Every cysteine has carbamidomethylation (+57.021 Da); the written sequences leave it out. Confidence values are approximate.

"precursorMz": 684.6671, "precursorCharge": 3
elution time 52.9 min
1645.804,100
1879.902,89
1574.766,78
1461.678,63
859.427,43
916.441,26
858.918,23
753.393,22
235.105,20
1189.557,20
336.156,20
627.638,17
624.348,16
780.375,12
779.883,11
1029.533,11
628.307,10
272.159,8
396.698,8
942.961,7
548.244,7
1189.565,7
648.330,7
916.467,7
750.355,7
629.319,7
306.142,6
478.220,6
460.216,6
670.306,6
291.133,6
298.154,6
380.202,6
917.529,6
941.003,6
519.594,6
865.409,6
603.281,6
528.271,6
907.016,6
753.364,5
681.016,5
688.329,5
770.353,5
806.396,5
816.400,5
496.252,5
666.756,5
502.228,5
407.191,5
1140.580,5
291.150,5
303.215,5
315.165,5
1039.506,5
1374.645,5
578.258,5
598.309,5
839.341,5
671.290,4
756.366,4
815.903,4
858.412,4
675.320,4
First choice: TAYAALSNACLYEGTYRK
Chance of being right: 99%
Modified residues: only the fixed ones | Formula: C90H138N24O29S
Fragment ions: 235.11 (int AY) | 272.16 (int ALS) | 303.22 (y2) | 315.17 (int LSN) | 336.16 (b3) | 407.19 (b4) | 460.22 (b5-H2O) | 478.22 (b5) | 624.35 (y5) | 753.39 (y6) | 858.92 (y15++) | 859.43 (y15++ isotope) | 916.44 (y7) | 1029.53 (y8) | 1189.57 (y9) | 1374.65 (y11) | 1461.68 (y12) | 1574.77 (y13) | 1645.80 (y14) | 1879.90 (y16)

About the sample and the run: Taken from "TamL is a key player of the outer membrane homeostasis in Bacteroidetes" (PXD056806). Species: Flavobacterium johnsoniae. For digestion, trypsin was used. Instrument for these spectra: timsTOF Pro.